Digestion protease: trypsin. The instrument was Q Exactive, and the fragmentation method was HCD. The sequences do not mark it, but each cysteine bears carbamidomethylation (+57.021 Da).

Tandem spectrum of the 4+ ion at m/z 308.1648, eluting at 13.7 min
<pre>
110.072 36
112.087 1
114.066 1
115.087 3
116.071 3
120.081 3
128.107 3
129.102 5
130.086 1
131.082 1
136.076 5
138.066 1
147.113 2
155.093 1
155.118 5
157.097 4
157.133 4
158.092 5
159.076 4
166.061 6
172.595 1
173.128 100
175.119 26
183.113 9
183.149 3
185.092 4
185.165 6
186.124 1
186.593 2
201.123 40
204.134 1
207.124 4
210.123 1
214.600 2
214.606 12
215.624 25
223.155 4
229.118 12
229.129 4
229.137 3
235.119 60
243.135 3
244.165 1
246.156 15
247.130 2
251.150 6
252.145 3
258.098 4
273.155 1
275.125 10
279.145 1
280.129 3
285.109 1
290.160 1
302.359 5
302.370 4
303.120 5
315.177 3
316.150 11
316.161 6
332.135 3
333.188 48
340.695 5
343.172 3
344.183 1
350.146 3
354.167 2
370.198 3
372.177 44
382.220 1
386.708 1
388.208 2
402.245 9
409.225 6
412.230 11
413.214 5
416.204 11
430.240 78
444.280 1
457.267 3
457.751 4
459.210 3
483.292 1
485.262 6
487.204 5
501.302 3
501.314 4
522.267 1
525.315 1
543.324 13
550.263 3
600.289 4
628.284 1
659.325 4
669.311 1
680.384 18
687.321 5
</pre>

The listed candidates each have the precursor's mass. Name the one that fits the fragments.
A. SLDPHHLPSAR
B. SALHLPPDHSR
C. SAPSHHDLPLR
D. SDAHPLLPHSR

The answer is SLDPHHLPSAR, option A. Matched b and y ions by option: 15 for A, 3 for B, 2 for C and 1 for D.

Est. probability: 0.99
Identified fragments:
- 110.072: immonium H
- 112.087: immonium R-NH3
- 131.082: int SA-CO
- 157.097: int PS-CO
- 158.092: y1-NH3
- 159.076: int SA
- 173.128: a2
- 175.119: y1
- 183.113: b2-H2O
- 185.092: int PS
- 201.123: b2
- 207.124: int PH-CO
- 215.624: y4^2+
- 223.155: int HL-CO
- 229.118: int LD
- 229.129: y2-NH3
- 235.119: int PH
- 246.156: y2
- 247.130: int HH-CO
- 251.150: int HL
- 273.155: y7^3+
- 275.125: int HH
- 315.177: y3-H2O
- 316.150: b3
- 316.161: y3-NH3
- 333.188: y3
- 340.695: y6^2+
- 350.146: int DPH
- 372.177: int PHH
- 388.208: int HHL
- 409.225: y7^2+
- 412.230: y4-H2O
- 413.214: y4-NH3
- 430.240: y4
- 457.751: y8^2+
- 485.262: int PHHL
- 487.204: int DPHH
- 522.267: a5
- 525.315: y5-H2O
- 543.324: y5
- 550.263: b5
- 659.325: a6
- 669.311: b6-H2O
- 680.384: y6
- 687.321: b6